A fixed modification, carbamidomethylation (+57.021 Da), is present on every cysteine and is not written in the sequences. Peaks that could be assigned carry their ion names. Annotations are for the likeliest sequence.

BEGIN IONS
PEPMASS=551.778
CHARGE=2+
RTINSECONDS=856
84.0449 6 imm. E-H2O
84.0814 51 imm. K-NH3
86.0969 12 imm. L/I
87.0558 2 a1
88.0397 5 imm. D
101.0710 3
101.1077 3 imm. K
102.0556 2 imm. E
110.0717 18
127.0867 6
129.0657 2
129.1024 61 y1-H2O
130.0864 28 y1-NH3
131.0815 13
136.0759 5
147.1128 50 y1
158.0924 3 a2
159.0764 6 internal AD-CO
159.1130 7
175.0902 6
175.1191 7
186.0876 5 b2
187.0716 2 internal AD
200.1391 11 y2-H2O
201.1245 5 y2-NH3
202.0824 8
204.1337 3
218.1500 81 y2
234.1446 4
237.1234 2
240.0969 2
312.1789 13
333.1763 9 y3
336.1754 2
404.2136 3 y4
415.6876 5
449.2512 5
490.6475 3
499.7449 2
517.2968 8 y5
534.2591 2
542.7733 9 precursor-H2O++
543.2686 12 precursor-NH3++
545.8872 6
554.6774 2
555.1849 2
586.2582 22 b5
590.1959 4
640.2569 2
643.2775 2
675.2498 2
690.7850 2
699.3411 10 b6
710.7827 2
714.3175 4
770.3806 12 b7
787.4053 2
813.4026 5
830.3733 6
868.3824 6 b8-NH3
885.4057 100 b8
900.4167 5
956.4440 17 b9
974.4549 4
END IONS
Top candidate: NAREDIADAK
Conf.: confident
Next best: none close
Modified residues: none
Formula: C44H75N15O18
Calculated mass: 1101.5415 Da
Explained intensity: 76%
Backbone bonds with an ion: 6 of 9
From protein: ATP synthase epsilon chain (atpC, A0ABX6EJM9)
Position in protein: 100-109
Measured neutral mass: 1101.541 Da
Order not shown by the fragments: N1-A2, R3-D5

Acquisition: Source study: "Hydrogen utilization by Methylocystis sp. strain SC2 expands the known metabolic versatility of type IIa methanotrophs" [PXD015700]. The sample comes from Methylocystis hydrogenophila. Proteins were digested with trypsin. Note that the instrument was Q Exactive.